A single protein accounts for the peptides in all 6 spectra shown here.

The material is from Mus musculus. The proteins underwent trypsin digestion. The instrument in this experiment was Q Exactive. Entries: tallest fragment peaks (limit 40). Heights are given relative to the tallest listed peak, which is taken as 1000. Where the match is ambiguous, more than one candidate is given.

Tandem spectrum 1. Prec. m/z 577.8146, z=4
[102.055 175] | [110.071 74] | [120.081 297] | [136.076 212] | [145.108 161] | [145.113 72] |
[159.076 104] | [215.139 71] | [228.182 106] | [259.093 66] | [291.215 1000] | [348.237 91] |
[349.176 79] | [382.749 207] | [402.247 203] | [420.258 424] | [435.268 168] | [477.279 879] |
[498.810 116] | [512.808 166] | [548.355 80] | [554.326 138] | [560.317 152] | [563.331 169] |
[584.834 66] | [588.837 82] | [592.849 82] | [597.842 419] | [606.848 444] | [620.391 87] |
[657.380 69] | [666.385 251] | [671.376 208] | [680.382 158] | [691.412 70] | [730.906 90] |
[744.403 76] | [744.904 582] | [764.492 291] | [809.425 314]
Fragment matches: 102.055: imm E; 120.081: imm F; 136.076: imm Y; 145.108: cleaved tag; 159.076: internal TG; 215.139: internal LT; 259.093: internal EE; 291.215: y1; 382.749: b4^2; 402.247: y2-H2O; 420.258: y2; 477.279: y3; 512.808: b6^2; 554.326: b7-H2O^2; 560.317: y4-H2O; 563.331: b7^2; 597.842: b8-H2O^2; 606.848: b8^2; 671.376: b9-H2O^2; 680.382: b9^2; 691.412: y5; 744.904: b10^2; 764.492: b4; 809.425: b11^2
Top candidate: [iTRAQ4plex]-FSLK[iTRAQ4plex]PYTSFEELTGEK[iTRAQ4plex]
Assignment confidence: confident, 99%
Other possibilities: none found

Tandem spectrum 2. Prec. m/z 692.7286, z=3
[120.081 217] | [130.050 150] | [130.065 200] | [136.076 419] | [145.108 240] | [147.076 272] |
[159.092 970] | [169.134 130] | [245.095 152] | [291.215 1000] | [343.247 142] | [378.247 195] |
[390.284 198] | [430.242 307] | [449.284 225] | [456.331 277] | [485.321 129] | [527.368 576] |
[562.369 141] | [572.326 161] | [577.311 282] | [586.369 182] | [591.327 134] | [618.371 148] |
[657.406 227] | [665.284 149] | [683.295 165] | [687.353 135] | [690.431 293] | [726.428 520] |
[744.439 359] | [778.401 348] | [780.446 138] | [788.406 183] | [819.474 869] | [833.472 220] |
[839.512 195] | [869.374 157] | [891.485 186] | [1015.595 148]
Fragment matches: 145.108: cleaved tag; 291.215: y1; 390.284: y2; 485.321: b3; 586.369: b4; 618.371: y4; 657.406: b5; 726.428: b6-H2O; 744.439: b6; 778.401: y5; 839.512: b7-H2O; 891.485: y6
Top candidate: [iTRAQ4plex]-IINTASIQSLIC[Carbamidomethyl]NNVK[iTRAQ4plex]
Assignment confidence: confident, 99%
Other possibilities: none found

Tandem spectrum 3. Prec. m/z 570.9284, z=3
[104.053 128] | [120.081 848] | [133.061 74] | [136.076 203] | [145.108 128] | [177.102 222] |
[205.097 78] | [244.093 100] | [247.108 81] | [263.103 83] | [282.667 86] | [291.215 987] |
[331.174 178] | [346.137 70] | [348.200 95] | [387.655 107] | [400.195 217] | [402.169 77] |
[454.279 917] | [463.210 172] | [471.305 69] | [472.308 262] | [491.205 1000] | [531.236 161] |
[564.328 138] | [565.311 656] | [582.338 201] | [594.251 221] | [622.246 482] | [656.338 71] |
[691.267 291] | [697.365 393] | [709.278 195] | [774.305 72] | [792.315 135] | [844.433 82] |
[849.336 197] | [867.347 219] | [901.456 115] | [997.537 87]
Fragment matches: 104.053: imm M; 120.081: imm F; 136.076: imm Y; 145.108: cleaved tag; 177.102: internal GF-CO; 205.097: internal GF; 244.093: internal DQ; 263.103: internal FD; 291.215: y1; 331.174: b2; 454.279: y2; 463.210: a3; 491.205: b3; 564.328: y3-H2O; 565.311: y3-NH3; 582.338: y3; 594.251: a4; 622.246: b4; 691.267: b5-H2O; 697.365: y4; 709.278: b5; 792.315: b6-H2O; 844.433: y5; 849.336: b7-H2O; 867.347: b7; 901.456: y6
Top candidate: [iTRAQ4plex]-GEC[Carbamidomethyl]MSTGFDQYK[iTRAQ4plex]
Assignment confidence: confident, 99%
Other possibilities: none found

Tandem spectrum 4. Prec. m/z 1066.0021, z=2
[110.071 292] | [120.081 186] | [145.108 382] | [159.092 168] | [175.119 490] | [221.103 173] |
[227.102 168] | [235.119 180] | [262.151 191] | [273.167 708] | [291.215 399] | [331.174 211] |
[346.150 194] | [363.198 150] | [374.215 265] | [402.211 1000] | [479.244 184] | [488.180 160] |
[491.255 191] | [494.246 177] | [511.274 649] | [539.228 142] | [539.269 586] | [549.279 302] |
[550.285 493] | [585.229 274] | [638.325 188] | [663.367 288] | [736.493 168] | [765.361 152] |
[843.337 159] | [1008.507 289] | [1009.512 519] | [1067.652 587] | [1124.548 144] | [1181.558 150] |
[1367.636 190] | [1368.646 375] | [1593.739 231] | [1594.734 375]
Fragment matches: 110.071: imm H; 120.081: imm F; 145.108: cleaved tag; 159.092: imm W; 175.119: y1; 227.102: internal PE; 235.119: internal HP; 262.151: y2; 273.167: b1; 363.198: y3; 374.215: a2; 402.211: b2; 488.180: internal EWGD; 491.255: y4; 511.274: a3; 539.269: b3; 585.229: internal PEWGD; 638.325: y5; 765.361: b5; 1008.507: y8
Top candidate: [iTRAQ4plex]-QEHPEWGDEQLFQTSR
Assignment confidence: confident, 99%
Other possibilities: none found

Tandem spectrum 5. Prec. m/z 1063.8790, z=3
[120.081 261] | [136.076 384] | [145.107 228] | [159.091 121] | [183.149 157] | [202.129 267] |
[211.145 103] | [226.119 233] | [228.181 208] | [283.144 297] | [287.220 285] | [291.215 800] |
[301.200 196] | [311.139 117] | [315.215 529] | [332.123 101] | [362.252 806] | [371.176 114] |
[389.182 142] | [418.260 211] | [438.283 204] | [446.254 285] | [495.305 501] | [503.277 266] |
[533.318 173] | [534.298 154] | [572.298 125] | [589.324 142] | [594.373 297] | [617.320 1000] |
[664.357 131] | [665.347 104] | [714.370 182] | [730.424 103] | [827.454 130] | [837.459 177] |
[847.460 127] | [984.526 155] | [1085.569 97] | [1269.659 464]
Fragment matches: 120.081: imm F; 136.076: imm Y; 159.091: imm W; 183.149: internal PI-CO; 202.129: b1; 211.145: internal PI; 226.119: internal PQ; 287.220: a2; 291.215: y1; 315.215: b2; 371.176: internal PIC[Carbamidomethyl]; 389.182: internal PQY; 418.260: a3; 438.283: y2; 446.254: b3; 495.305: y3; 503.277: b4; 589.324: a5; 594.373: y4; 617.320: b5; 714.370: b6; 827.454: b7; 837.459: y7; 847.460: internal PQYWK[iTRAQ4plex]; 984.526: y8; 1085.569: y9; 1269.659: y11
Top candidate: [iTRAQ4plex]-GLMGNPIC[Carbamidomethyl]SPQYWK[iTRAQ4plex]PSTFGGEVGFK[iTRAQ4plex]
Assignment confidence: confident, 99%
Other possibilities: none found

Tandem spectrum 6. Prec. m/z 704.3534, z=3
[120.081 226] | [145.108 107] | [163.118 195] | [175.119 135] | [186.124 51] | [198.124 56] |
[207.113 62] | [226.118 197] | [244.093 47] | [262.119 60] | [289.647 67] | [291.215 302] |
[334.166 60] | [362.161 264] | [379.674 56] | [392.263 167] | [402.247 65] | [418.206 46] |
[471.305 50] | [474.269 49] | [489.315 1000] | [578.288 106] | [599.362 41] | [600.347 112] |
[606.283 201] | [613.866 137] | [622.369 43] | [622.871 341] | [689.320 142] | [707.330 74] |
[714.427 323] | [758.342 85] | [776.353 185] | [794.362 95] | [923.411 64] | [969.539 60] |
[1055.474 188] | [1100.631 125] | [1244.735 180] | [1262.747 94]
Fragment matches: 120.081: imm F; 145.108: cleaved tag; 198.124: internal PQ-CO; 226.118: internal PQ; 244.093: internal QD; 262.119: internal FN; 291.215: y1; 334.166: a2; 362.161: b2; 392.263: y2; 471.305: y3-H2O; 489.315: y3; 578.288: a4; 599.362: y4-H2O; 600.347: y4-NH3; 606.283: b4; 689.320: b5-H2O; 707.330: b5; 714.427: y5; 776.353: b6-H2O; 794.362: b6; 1055.474: b8
Top candidate: [iTRAQ4plex]-GC[Carbamidomethyl]PFTSFNVQDPQPTK[iTRAQ4plex]
Assignment confidence: confident, 99%
Other possibilities: none found

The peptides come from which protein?
Prostaglandin G/H synthase 2 (Ptgs2, Q05769).

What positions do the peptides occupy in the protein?
GECMSTGFDQYK (30-41), QEHPEWGDEQLFQTSR (304-319), FSLKPYTSFEELTGEK (456-471), GLMGNPICSPQYWKPSTFGGEVGFK (519-543), IINTASIQSLICNNVK (544-559), GCPFTSFNVQDPQPTK (560-575).

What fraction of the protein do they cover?
17% coverage, from 101 of 604 residues.